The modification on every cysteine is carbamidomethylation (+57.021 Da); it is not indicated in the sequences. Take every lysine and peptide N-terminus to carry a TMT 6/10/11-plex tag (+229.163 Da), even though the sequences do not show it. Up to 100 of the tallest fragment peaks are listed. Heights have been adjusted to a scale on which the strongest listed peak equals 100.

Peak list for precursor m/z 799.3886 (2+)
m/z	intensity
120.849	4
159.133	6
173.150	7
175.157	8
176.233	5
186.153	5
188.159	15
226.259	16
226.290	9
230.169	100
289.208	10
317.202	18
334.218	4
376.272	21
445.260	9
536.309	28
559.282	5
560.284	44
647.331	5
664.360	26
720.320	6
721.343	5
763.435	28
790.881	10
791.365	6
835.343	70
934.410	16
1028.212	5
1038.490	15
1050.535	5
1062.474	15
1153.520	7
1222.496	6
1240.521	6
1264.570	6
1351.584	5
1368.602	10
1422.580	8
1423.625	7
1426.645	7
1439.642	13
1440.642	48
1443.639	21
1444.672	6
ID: SQDCDVQCK - secure, 99%
Chemical formula: C58[13C]8H110N16[15N]2O23S2
Precursor error: -1.0 ppm
Backbone bonds with an ion: 8 of 8
From protein: ATPase family AAA domain-containing protein 5 (ATAD5, Q96QE3)
Position in protein: 824-832
Neutral mass: 1596.763 Da
Peaks accounted for: 376.272 -> y1 +K | 536.309 -> y2 +C | 664.360 -> y3 +Q | 763.435 -> y4 +V | 1038.490 -> y6 +CD | 1153.520 -> y7 +D | 317.202 -> b1 +S | 445.260 -> b2 +Q | 560.284 -> b3 +D | 720.320 -> b4 +C | 835.343 -> b5 +D | 934.410 -> b6 +V | 1062.474 -> b7 +Q | 1222.496 -> b8 +C | 647.331 -> y3-NH3 | 1264.570 -> y8-NH3 | 289.208 -> a1 | 790.881 -> p-NH3 2+ | 230.169 -> intact tag

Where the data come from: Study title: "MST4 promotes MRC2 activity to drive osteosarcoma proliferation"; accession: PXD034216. The sample is from Homo sapiens. Conditions of this sample: strain: SaOS-2; material: osteosarcoma cells; tmt mix: MST4 overexpression and empty vector control, three replicates each. For digestion, trypsin was used. Instrument = Orbitrap Fusion; fragmentation = HCD.